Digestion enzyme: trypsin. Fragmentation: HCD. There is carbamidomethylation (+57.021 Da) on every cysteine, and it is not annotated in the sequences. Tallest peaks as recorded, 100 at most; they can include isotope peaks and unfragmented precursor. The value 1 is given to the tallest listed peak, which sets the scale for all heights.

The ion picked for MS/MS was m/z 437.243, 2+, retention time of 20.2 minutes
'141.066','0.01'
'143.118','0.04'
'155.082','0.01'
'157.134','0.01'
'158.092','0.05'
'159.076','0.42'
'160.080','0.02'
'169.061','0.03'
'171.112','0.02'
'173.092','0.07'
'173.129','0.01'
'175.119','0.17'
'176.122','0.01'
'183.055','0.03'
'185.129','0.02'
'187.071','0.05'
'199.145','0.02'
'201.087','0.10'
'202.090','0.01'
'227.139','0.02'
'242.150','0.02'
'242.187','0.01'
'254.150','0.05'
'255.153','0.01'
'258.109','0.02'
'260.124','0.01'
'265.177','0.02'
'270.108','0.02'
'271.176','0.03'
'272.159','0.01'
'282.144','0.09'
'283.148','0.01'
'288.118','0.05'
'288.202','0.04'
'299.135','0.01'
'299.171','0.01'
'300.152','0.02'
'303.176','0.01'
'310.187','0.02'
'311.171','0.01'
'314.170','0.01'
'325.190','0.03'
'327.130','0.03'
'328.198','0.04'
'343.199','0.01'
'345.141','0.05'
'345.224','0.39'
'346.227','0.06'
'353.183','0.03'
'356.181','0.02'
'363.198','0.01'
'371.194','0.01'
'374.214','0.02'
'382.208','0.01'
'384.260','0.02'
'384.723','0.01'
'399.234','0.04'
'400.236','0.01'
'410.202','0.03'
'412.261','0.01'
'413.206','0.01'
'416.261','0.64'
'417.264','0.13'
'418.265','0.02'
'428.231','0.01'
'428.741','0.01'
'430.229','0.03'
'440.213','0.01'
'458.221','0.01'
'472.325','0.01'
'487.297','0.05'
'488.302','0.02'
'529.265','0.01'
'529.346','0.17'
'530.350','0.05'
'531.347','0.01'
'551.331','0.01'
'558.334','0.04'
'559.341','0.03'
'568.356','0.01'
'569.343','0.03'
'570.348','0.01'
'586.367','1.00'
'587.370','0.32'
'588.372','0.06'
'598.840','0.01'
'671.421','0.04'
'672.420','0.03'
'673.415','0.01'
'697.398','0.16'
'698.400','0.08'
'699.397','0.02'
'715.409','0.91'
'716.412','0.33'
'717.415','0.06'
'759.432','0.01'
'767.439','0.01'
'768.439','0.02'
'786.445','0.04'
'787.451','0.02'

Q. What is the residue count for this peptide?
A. Peptide length = 9 residues.

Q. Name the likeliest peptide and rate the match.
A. SAQ(+0.98)GLAGLR
Confidence: 0.99

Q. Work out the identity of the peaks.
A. 141.066 is b2-H2O; 143.118 is internal-GL-CO; 157.134 is internal-LA-CO; 158.092 is y1-NH3; 159.076 is b2; 160.080 is b2 isotope; 171.112 is internal-GL; 173.092 is internal-AQ(+0.98)-CO; 175.119 is y1; 176.122 is y1 isotope; 185.129 is internal-LA; 187.071 is internal-Q(+0.98)G; 201.087 is internal-AQ(+0.98); 202.090 is internal-AQ(+0.98) isotope; 242.150 is internal-GLA; 258.109 is internal-AQ(+0.98)G; 260.124 is a3; 265.177 is y5^2+; 270.108 is b3-H2O; 271.176 is y2-NH3; 288.118 is b3; 288.202 is y2; 299.171 is internal-GLAG; 327.130 is b4-H2O; 328.198 is y3-NH3; 345.141 is b4; 345.224 is y3; 346.227 is y3 isotope; 371.194 is internal-AQ(+0.98)GL; 399.234 is y4-NH3; 400.236 is y4-NH3 isotope; 416.261 is y4; 417.264 is y4 isotope; 418.265 is y4 2nd isotope; 430.229 is a5; 440.213 is b5-H2O; 458.221 is b5; 529.265 is b6; 529.346 is y5; 530.350 is y5 isotope; 569.343 is y6-NH3; 570.348 is y6-NH3 isotope; 586.367 is y6; 587.370 is y6 isotope; 588.372 is y6 2nd isotope; 715.409 is y7; 716.412 is y7 isotope; 717.415 is y7 2nd isotope; 786.445 is y8; 787.451 is y8 isotope